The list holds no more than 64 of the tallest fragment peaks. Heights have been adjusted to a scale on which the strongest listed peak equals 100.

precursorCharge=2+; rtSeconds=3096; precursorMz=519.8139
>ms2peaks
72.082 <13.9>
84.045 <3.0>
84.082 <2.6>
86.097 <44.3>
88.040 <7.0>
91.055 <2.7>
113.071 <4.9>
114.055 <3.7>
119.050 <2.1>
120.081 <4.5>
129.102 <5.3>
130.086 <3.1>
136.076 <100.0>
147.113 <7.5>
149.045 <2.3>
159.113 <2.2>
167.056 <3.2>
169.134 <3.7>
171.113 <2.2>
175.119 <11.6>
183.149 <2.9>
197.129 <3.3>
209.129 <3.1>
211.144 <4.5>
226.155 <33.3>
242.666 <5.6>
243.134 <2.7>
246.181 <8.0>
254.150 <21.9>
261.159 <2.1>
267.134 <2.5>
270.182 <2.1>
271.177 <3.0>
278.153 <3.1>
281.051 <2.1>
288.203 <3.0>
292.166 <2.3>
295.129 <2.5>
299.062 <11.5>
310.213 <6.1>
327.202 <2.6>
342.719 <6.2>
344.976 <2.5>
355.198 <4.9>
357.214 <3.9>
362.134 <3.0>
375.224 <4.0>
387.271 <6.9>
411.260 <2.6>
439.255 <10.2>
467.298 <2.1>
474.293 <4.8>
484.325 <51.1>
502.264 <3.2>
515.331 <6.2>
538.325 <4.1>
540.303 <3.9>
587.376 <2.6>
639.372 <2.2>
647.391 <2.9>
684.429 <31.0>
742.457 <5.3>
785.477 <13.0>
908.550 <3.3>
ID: [+26.0157]-NLTPLVEVK
Confidence: good
Modifications: an acetaldehyde adduct on the N-terminus
Monoisotopic mass: 1037.6121 Da
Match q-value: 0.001
Order taken from the database: N1-L2
Ion assignments: 86.10 = imm L/I, 226.16 = a2, 684.43 = y6, 254.15 = b2, 72.08 = imm V, 785.48 = y7, 439.26 = internal-PLVE, 246.18 = y2, 147.11 = y1, 342.72 = y6 2+, 310.21 = internal-PLV, 129.10 = y1-H2O, 113.07 = a1, 355.20 = b3, 474.29 = y4, 538.33 = internal-PLVEV, 375.22 = y3, 357.21 = y3-H2O, 130.09 = y1-NH3, 84.05 = imm E-H2O, 411.26 = internal-TPLV, 84.08 = imm K-NH3, 587.38 = y5, 327.20 = a3

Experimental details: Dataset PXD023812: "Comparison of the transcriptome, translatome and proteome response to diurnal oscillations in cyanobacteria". The biological material was derived from Synechocystis sp. PCC 6803 substr. GT-I. Conditions of this sample: strain: PCC 6803 substrain GT-I; material: cells; medium: BG-11; setting: turbidostat photobioreactor, artificial day-night light regime, 7% CO2. Digestion enzyme: trypsin. The instrument in this experiment was Q Exactive HF; ions were fragmented by HCD.